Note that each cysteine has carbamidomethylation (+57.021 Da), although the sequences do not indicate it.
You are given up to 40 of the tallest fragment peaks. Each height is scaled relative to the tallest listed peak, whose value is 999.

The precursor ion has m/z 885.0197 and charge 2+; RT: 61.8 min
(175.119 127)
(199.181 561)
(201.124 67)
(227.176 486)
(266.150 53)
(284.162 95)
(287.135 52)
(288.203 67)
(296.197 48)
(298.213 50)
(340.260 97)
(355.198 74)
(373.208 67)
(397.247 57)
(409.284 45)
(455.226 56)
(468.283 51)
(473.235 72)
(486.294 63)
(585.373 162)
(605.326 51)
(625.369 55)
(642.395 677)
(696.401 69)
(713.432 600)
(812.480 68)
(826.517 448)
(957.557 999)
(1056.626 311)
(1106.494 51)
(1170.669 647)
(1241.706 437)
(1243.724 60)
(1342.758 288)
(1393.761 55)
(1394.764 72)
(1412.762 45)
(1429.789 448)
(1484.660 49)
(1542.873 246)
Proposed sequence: LILSTANVMLAGPSIIR (confident)
PTMs: none | Formula: C79H141N21O22S | Theoretical neutral mass: 1768.0281 Da | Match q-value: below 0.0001 | Source protein: GCS light chain (FUG_LOCUS506485, A0A2H3H1I5) | Protein positions: 4-20 | Taxon: Gibberella zeae | Measured neutral mass: 1768.025 Da
Peak assignments: {"y1": 175.119, "a2": 199.181, "internal LS": 201.124, "b2": 227.176, "internal TAN": 287.135, "y2": 288.203, "b3": 340.260, "internal GPSI": 355.198, "internal LSTA": 373.208, "b4-18": 409.284, "y5": 585.373, "y6-17": 625.369, "y6": 642.395, "b7-17": 696.401, "y8": 826.517, "y9": 957.557, "y11": 1170.669, "y12": 1241.706, "y13": 1342.758, "y14-17": 1412.762, "y14": 1429.789, "y15": 1542.873}

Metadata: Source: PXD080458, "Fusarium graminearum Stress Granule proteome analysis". The sample is from Fusarium graminearum. Sample conditions: extract: stress granule-enriched fraction. Enzyme used for proteolysis: trypsin. Acquisition instrument: Q Exactive.